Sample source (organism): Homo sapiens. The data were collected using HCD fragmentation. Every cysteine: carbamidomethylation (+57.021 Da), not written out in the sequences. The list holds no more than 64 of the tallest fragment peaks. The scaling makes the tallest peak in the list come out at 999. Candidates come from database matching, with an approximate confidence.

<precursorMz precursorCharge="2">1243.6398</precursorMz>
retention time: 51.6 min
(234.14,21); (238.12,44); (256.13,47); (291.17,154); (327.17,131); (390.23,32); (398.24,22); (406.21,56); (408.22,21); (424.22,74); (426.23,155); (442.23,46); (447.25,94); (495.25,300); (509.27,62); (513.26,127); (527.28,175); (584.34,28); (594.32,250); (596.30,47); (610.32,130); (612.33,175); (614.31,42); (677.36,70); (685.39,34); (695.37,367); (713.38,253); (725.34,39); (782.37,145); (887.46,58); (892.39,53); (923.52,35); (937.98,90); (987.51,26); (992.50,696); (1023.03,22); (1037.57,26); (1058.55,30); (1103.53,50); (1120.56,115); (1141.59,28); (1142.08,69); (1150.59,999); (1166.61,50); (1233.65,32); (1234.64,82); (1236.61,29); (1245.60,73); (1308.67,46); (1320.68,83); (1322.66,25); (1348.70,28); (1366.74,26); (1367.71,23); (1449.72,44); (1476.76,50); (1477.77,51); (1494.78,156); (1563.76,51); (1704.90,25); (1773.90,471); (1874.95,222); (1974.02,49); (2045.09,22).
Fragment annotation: 234.14 y2; 291.17 y3; 390.23 y4; 447.25 y5; 610.32 y6; 725.34 y7; 782.37 y8; 992.50 y10; 1120.56 y11; 1233.65 y12; 1320.68 y13; 1449.72 y14; 1563.76 y15; 1773.90 y17; 887.46 y17++; 1874.95 y18; 937.98 y18++; 1974.02 y19; 987.51 y19++; 1023.03 y20++; 1058.55 y21++; 1150.59 y23++; 442.23 b5; 513.26 b6; 612.33 b7; 713.38 b8; 923.52 b10; 1037.57 b11; 1166.61 b12; 1494.78 b15; 1103.53 y11-NH3; 1141.59 y23-H2O++; 1142.08 y23-NH3++; 424.22 b5-H2O; 495.25 b6-H2O; 594.32 b7-H2O; 695.37 b8-H2O; 1236.61 b13-NH3; 1348.70 b14-H2O; 1476.76 b15-H2O; 584.34 a7; 685.39 a8; 1234.64 precursor-H2O++; 238.12 int. PSA-H2O; 256.13 int. PSA; 327.17 int. PSAA; 426.23 int. TPLN; 527.28 int. PSAAVT; 1477.77 b15-H2O iso1
Top hit: SVPSAAVTPLNESLQPLGDYGVGSK
Confidence in the match: 0.99
Error: -2.0 ppm
Intensity explained: 91%
Protein match: C-Jun-amino-terminal kinase-interacting protein 3 (MAPK8IP3, Q9UPT6)
Position in protein: 279-303
Organism: Homo sapiens
Order taken from the database: S1-V2, P3-S4, P9-L10, P16-L17, S24-K25